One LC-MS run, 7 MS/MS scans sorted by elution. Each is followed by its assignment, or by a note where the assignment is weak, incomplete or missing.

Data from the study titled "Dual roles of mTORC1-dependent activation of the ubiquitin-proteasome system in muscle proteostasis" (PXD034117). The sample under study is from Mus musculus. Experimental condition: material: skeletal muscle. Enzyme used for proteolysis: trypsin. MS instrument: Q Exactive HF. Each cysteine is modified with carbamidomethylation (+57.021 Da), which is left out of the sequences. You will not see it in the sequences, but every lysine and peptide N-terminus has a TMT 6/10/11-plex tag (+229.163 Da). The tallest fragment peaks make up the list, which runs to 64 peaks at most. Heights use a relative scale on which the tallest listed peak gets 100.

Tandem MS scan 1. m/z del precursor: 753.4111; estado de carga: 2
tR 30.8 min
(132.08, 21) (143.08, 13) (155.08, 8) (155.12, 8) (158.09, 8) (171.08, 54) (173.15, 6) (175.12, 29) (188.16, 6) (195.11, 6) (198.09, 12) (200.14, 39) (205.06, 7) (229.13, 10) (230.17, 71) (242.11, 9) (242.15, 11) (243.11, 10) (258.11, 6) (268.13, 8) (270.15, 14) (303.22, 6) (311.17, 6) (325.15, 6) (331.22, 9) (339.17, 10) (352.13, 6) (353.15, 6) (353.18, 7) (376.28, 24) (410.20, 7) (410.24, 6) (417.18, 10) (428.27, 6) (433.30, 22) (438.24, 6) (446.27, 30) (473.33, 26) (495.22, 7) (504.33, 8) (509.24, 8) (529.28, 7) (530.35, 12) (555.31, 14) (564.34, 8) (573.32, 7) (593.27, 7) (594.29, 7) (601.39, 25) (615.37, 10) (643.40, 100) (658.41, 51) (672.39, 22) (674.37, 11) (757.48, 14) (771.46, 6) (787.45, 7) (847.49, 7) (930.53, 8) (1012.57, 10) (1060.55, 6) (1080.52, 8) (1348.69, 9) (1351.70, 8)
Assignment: TQNTLASDSLAR
Conf.: strong, 90%
Calculated monoisotopic mass: 1504.8048 Da
Explained intensity: 22%
Bond coverage: 6 of 11
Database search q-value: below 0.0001
Order not shown by the fragments: Q2-N3, A6-D8, S9-A11
Annotation: 175.12 -> y1 | 446.27 -> y4 | 331.22 -> b1 | 573.32 -> b3 | 674.37 -> b4 | 787.45 -> b5 | 1060.55 -> b8 | 158.09 -> y1-NH3 | 229.13 -> y2-NH3 | 555.31 -> b3-H2O | 303.22 -> a1 | 230.17 -> tag ion

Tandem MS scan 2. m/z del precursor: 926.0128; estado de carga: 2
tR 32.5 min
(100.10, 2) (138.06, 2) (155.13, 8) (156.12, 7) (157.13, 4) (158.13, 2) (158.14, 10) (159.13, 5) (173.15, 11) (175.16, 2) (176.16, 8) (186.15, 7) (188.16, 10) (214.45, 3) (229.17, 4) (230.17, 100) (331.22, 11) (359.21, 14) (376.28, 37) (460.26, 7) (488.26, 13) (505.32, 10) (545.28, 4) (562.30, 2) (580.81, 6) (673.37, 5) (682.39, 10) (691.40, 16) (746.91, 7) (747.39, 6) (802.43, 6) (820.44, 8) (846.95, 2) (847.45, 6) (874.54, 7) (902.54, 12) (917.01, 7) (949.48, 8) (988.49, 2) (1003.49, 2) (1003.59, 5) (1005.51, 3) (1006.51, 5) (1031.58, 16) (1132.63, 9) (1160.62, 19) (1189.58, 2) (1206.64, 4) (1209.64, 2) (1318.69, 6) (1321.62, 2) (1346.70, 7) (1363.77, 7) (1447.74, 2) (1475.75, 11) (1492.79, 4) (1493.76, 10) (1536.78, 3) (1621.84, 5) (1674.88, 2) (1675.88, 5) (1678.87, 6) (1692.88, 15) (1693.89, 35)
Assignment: EEGKEEWEK
Conf.: very strong, 99%
Calculated monoisotopic mass: 1850.0030 Da
Explained intensity: 63%
Bond coverage: 8 of 8
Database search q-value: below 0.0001
Order not shown by the fragments: none
Annotation: 376.28 -> y1 | 505.32 -> y2 | 691.40 -> y3 | 820.44 -> y4 | 949.48 -> y5 | 1363.77 -> y7 | 682.39 -> y7^2 | 1492.79 -> y8 | 746.91 -> y8^2 | 359.21 -> b1 | 488.26 -> b2 | 545.28 -> b3 | 902.54 -> b4 | 1031.58 -> b5 | 1160.62 -> b6 | 580.81 -> b6^2 | 1346.70 -> b7 | 1475.75 -> b8 | 802.43 -> y4-H2O | 673.37 -> y7-H2O^2 | 331.22 -> a1 | 460.26 -> a2 | 874.54 -> a4 | 1003.59 -> a5 | 1132.63 -> a6 | 917.01 -> p-H2O^2 | 230.17 -> tag ion

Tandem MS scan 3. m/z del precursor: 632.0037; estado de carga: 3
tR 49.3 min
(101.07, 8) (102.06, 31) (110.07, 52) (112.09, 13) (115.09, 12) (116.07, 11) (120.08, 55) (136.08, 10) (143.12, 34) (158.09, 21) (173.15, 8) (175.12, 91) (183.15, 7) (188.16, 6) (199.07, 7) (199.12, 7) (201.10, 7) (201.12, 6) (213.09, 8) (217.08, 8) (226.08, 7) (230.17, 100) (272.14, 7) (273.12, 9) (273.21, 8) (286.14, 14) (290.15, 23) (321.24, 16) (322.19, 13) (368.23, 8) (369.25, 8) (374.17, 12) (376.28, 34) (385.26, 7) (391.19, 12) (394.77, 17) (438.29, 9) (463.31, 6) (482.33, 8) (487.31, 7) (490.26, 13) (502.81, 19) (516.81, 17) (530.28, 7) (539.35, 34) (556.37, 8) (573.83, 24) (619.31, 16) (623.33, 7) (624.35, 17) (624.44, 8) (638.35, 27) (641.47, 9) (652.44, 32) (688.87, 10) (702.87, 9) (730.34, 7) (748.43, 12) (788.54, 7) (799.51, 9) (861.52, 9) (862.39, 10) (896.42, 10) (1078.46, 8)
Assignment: RIGIFSENEEVTDR
Conf.: very strong, 99%
Calculated monoisotopic mass: 1892.9795 Da
Explained intensity: 58%
Bond coverage: 9 of 13
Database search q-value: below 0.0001
Order not shown by the fragments: R1-G3, I4-F5, S6-E7
Annotation: 175.12 -> y1 | 290.15 -> y2 | 391.19 -> y3 | 490.26 -> y4 | 619.31 -> y5 | 862.39 -> y7 | 1078.46 -> y9 | 556.37 -> b3 | 516.81 -> b7^2 | 573.83 -> b8^2 | 638.35 -> b9^2 | 702.87 -> b10^2 | 158.09 -> y1-NH3 | 272.14 -> y2-H2O | 273.12 -> y2-NH3 | 374.17 -> y3-NH3 | 730.34 -> y6-H2O | 482.33 -> b2-NH3 | 539.35 -> b3-NH3 | 652.44 -> b4-NH3 | 799.51 -> b5-NH3 | 199.07 -> internal-SE-H2O | 201.12 -> internal-VT | 217.08 -> internal-SE | 102.06 -> immonium E | 112.09 -> immonium R-NH3 | 120.08 -> immonium F | 230.17 -> tag ion

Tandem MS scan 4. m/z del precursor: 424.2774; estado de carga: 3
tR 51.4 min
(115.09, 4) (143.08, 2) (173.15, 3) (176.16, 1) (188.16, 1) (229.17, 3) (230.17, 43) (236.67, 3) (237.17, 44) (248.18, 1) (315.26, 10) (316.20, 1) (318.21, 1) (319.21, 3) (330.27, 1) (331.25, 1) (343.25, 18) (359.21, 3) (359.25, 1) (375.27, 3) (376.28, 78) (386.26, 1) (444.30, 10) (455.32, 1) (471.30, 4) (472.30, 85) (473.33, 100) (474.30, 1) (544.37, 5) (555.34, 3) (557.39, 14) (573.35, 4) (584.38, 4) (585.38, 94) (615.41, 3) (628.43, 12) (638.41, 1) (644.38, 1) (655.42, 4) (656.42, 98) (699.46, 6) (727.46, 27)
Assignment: LELAAAPK
Conf.: very strong, 99%
Calculated monoisotopic mass: 1269.8062 Da
Explained intensity: 93%
Bond coverage: 7 of 7
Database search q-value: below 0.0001
Order not shown by the fragments: none
Annotation: 376.28 -> y1 | 473.33 -> y2 | 237.17 -> y2^2 | 544.37 -> y3 | 615.41 -> y4 | 343.25 -> b1 | 472.30 -> b2 | 585.38 -> b3 | 656.42 -> b4 | 727.46 -> b5 | 359.25 -> y1-NH3 | 455.32 -> y2-H2O | 638.41 -> b4-H2O | 315.26 -> a1 | 444.30 -> a2 | 557.39 -> a3 | 628.43 -> a4 | 699.46 -> a5 | 115.09 -> internal-AA-CO | 143.08 -> internal-AA | 230.17 -> tag ion

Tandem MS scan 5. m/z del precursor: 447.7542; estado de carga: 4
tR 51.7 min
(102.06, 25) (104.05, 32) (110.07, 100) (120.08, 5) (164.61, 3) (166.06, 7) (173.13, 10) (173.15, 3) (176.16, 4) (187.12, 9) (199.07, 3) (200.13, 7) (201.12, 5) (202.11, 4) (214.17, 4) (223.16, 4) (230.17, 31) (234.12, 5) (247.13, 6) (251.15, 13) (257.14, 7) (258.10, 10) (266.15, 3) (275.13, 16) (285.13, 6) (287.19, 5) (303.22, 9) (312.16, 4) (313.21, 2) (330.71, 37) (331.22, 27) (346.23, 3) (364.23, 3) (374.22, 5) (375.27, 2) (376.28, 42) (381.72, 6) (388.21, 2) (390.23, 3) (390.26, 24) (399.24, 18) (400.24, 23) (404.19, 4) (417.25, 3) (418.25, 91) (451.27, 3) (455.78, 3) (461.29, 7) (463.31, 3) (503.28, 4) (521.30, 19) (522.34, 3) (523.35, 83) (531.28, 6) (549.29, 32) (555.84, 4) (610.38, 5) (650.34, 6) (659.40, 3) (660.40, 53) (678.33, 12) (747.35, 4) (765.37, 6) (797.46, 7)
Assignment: TSMESLIHHFK
Conf.: very strong, 99%
Calculated monoisotopic mass: 1786.9806 Da
Explained intensity: 86%
Bond coverage: 10 of 10
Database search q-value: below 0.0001
Order not shown by the fragments: none
Annotation: 376.28 -> y1 | 523.35 -> y2 | 660.40 -> y3 | 330.71 -> y3^2 | 797.46 -> y4 | 399.24 -> y4^2 | 455.78 -> y5^2 | 555.84 -> y7^2 | 331.22 -> b1 | 418.25 -> b2 | 549.29 -> b3 | 678.33 -> b4 | 765.37 -> b5 | 400.24 -> b2-H2O | 531.28 -> b3-H2O | 747.35 -> b5-H2O | 303.22 -> a1 | 390.26 -> a2 | 521.30 -> a3 | 650.34 -> a4 | 173.13 -> internal-SL-CO | 201.12 -> internal-SL | 223.16 -> internal-IH-CO | 247.13 -> internal-HH-CO | 251.15 -> internal-IH | 257.14 -> internal-HF-CO | 275.13 -> internal-HH | 285.13 -> internal-HF | 364.23 -> internal-LIH | 388.21 -> internal-IHH | 451.27 -> internal-SLIH | 102.06 -> immonium E | 104.05 -> immonium M | 110.07 -> immonium H | 120.08 -> immonium F | 230.17 -> tag ion

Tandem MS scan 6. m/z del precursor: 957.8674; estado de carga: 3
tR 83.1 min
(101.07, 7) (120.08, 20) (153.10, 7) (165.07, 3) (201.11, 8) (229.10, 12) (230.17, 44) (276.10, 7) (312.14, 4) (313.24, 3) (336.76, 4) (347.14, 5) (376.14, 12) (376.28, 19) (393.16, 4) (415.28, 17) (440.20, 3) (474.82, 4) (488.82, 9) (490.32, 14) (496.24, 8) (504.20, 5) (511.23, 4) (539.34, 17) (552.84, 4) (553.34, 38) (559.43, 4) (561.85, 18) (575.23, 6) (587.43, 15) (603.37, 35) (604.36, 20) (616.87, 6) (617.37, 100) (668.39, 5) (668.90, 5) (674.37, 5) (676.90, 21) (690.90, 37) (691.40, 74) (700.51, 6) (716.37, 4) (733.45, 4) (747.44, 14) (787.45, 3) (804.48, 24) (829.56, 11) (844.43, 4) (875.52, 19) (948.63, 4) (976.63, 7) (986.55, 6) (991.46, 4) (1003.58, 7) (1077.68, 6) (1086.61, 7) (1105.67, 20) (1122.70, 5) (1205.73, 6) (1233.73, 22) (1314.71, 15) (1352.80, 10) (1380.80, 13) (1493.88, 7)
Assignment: KIEFEQFLPM(+15.99)MQAISNNK
Conf.: weak, 55%
Alternative assignments: KIEFEQFLPMM(+15.99)QAISNNK (weak, 40%)
Too few site-determining ions to place the modification firmly.
Annotation (first sequence): 376.28 -> y1 | 490.32 -> y2 | 604.36 -> y3 | 691.40 -> y4 | 804.48 -> y5 | 875.52 -> y6 | 1003.58 -> y7 | 587.43 -> b1 | 700.51 -> b2 | 829.56 -> b3 | 415.28 -> b3^2 | 976.63 -> b4 | 488.82 -> b4^2 | 1105.67 -> b5 | 553.34 -> b5^2 | 1233.73 -> b6 | 617.37 -> b6^2 | 1380.80 -> b7 | 690.90 -> b7^2 | 1493.88 -> b8 | 747.44 -> b8^2 | 674.37 -> y4-NH3 | 787.45 -> y5-NH3 | 986.55 -> y7-NH3 | 1314.71 -> y10-CH4SO | 559.43 -> a1 | 948.63 -> a4 | 1205.73 -> a6 | 1352.80 -> a7 | 376.14 -> internal-PM(+15.99)M | 504.20 -> internal-PM(+15.99)MQ | 575.23 -> internal-PM(+15.99)MQA | 101.07 -> immonium Q | 120.08 -> immonium F | 230.17 -> tag ion

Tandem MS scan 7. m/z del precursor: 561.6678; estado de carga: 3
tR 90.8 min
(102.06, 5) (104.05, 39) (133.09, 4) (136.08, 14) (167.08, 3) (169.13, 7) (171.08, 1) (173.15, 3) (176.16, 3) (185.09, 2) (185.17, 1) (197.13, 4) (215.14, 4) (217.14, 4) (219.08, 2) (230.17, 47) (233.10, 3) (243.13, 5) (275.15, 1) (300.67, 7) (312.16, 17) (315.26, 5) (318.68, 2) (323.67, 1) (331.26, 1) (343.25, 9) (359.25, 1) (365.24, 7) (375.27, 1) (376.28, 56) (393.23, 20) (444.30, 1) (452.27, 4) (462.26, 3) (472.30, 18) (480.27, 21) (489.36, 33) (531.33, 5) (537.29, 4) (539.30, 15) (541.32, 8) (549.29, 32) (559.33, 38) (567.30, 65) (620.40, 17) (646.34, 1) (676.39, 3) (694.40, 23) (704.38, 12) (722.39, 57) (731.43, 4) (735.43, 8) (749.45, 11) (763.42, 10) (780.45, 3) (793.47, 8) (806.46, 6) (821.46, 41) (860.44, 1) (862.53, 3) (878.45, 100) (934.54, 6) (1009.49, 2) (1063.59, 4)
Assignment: IESYVIEMLK
Conf.: very strong, 99%
Calculated monoisotopic mass: 1681.9730 Da
Explained intensity: 56%
Bond coverage: 9 of 9
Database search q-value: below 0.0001
Order not shown by the fragments: none
Annotation: 376.28 -> y1 | 489.36 -> y2 | 620.40 -> y3 | 749.45 -> y4 | 862.53 -> y5 | 343.25 -> b1 | 472.30 -> b2 | 559.33 -> b3 | 722.39 -> b4 | 821.46 -> b5 | 934.54 -> b6 | 1063.59 -> b7 | 359.25 -> y1-NH3 | 731.43 -> y4-H2O | 541.32 -> b3-H2O | 704.38 -> b4-H2O | 315.26 -> a1 | 444.30 -> a2 | 531.33 -> a3 | 694.40 -> a4 | 793.47 -> a5 | 215.14 -> internal-IE-CO | 243.13 -> internal-IE | 102.06 -> immonium E | 104.05 -> immonium M | 136.08 -> immonium Y | 230.17 -> tag ion